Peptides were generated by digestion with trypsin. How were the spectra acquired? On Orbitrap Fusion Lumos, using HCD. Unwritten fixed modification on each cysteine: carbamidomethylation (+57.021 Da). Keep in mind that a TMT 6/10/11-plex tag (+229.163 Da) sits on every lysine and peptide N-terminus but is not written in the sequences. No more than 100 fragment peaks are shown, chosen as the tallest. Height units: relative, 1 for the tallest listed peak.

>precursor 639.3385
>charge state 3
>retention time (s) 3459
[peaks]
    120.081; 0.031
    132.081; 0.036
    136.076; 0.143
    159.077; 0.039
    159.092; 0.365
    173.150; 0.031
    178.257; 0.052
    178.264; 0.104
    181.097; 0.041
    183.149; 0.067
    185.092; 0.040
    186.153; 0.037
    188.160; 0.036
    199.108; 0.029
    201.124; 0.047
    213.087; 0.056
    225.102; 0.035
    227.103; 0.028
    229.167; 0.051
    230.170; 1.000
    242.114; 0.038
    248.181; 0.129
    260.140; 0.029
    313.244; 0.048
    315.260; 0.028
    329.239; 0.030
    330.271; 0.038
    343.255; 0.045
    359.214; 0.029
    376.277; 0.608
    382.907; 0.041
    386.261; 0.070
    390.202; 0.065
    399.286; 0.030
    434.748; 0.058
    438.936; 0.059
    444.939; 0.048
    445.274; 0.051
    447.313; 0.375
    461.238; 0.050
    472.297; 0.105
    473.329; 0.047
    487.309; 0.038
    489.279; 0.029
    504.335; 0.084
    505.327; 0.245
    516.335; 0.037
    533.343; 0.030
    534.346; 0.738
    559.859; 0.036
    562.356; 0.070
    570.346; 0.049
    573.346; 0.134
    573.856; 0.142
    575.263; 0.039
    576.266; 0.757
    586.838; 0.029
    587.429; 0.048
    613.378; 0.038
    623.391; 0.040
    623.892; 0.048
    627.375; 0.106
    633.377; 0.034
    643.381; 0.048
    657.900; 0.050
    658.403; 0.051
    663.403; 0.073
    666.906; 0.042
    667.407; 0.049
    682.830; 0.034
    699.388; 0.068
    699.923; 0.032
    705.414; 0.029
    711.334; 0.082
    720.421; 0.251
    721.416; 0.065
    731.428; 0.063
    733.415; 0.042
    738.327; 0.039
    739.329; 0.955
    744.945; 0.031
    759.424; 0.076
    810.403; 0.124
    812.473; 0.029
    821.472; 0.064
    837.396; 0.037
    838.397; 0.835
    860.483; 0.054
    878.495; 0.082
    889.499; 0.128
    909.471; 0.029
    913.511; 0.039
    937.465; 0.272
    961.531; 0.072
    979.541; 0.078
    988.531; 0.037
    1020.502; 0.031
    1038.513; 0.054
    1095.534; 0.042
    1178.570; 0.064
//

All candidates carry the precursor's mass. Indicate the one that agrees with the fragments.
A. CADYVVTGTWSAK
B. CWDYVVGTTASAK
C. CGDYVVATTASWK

Best fit: A
The number of matched b and y ions is 15 for A, 4 for B and 6 for C.

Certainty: 99%
Explained peaks:
| m/z | ion |
|---|---|
| 136.076 | Imm-Y |
| 159.077 | internal TG |
| 159.092 | Imm-W |
| 201.124 | internal VT |
| 230.170 | cleaved tag |
| 376.277 | y1 |
| 390.202 | b1 |
| 447.313 | y2 |
| 461.238 | b2 |
| 516.335 | y3-H2O |
| 534.346 | y3 |
| 576.266 | b3 |
| 711.334 | a4 |
| 720.421 | y4 |
| 739.329 | b4 |
| 810.403 | a5 |
| 821.472 | y5 |
| 838.397 | b5 |
| 860.483 | y6-H2O |
| 878.495 | y6 |
| 909.471 | a6 |
| 937.465 | b6 |
| 961.531 | y7-H2O |
| 979.541 | y7 |
| 1020.502 | b7-H2O |
| 1038.513 | b7 |
| 1095.534 | b8 |
| 1178.570 | b9-H2O |
Another precursor seems to contribute: IETWHKPDLGTQENVHKLEPETWK (6+), giving b2 472.297, y2 562.356, b3 573.346, y3 663.403, b4 759.424, y5 889.499